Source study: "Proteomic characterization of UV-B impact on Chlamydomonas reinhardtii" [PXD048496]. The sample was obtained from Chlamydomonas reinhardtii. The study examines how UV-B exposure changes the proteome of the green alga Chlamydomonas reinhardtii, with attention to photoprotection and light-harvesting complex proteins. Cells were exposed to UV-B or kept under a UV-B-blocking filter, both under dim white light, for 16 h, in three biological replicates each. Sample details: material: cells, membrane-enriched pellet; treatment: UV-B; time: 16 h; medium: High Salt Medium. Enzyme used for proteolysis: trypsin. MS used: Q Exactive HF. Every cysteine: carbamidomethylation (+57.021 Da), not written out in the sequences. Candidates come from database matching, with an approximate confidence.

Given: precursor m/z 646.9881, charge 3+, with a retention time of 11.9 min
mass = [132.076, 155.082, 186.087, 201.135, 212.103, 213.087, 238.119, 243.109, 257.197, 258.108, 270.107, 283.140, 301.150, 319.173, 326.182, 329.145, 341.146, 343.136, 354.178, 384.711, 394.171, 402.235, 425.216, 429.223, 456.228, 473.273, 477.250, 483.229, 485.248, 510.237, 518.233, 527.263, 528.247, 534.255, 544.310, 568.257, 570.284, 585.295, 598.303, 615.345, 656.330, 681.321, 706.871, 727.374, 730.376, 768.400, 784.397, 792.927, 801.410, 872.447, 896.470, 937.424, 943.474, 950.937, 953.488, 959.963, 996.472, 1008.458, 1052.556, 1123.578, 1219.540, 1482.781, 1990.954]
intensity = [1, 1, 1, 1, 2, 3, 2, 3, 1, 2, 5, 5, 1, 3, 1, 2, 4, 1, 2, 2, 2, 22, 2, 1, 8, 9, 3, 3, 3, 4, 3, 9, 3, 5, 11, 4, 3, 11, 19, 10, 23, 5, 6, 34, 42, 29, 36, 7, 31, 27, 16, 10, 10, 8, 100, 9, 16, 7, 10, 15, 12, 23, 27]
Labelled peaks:
402.235 y4
473.273 y5 +A
544.310 y6 +A
615.345 y7 +A
730.376 y8 +D
801.410 y9 +A
872.447 y10 +A
943.474 y11 +A
585.295 b7
656.330 b8 +A
727.374 b9 +A
784.397 b10 +G
996.472 b12 +PD
534.255 b13++ +A
155.082 internal GP
186.087 internal GAG
213.087 internal PD
258.108 internal AGE
270.107 internal GPD
329.145 internal AGEA
341.146 internal AGPD
Rank 1: KAGAGEAAAGPDAAADAAAPSAK
Confidence: 99%
Modified residues: none; Elemental formula: C80H131N25O31; Explained intensity: 45%; Cleavages seen: 12 of 22; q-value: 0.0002; Order not shown by the fragments: K1-A7, P11-D12, P20-K23